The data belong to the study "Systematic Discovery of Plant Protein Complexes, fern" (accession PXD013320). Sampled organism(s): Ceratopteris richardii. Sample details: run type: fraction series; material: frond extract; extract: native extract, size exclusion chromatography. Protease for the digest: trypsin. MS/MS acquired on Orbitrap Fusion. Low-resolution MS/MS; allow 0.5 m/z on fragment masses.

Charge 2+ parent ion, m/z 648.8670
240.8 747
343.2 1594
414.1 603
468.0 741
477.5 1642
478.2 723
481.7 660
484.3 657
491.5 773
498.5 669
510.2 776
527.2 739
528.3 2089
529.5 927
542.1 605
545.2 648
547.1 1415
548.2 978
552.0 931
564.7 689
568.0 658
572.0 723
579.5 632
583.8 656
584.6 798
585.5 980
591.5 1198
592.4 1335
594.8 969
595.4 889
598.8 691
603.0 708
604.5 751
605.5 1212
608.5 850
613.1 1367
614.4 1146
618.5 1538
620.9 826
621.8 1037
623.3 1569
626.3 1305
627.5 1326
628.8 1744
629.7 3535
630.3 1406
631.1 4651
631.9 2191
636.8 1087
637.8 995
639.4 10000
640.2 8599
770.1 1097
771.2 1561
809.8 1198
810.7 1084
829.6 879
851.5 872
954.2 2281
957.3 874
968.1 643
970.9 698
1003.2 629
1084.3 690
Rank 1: INDALLEGKPAR
Conf.: 0.99
Also possible: none
Modifications: none | Elemental formula: C56H97N17O18 | Calculated mass: 1295.7197 Da | Error: -0.2 ppm | Intensity explained: 25% | Bond coverage: 4 of 11 | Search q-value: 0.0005 | Residues whose order the peaks leave open: N2-A4, L6-E7, G8-R12
Peak identities:
mz,ion
639.4,parent-H2O²⁺
954.2,b9 or y9
528.3,y5
477.5,y9²⁺ or b9²⁺
343.2,y3 or b3
592.4,y11²⁺
770.1,y7
529.5,y5 isotope
527.2,b5
414.1,b4